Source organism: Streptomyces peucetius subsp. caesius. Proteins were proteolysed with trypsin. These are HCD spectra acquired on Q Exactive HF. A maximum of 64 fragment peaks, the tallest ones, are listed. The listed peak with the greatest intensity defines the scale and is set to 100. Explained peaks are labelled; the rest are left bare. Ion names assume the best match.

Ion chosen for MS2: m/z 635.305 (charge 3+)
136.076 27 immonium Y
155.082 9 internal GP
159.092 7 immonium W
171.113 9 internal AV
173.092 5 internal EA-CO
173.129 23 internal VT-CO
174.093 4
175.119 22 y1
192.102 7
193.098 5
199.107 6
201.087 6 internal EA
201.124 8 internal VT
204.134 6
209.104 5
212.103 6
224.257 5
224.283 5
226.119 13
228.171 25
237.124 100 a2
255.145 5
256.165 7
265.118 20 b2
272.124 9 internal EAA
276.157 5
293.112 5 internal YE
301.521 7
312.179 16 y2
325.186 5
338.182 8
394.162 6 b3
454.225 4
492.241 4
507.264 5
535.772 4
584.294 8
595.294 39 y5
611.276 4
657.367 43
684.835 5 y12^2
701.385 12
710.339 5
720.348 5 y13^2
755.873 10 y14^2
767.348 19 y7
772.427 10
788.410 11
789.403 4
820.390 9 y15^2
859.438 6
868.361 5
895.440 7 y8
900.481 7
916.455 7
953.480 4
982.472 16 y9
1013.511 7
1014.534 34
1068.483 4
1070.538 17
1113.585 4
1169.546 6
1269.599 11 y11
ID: TYEAAVTWSKGDGPEHR (firm, 99%)
Mods: none | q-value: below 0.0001 | Order not fixed by the main ion series: T1-Y2, T7-W8, G11-D12, G13-E15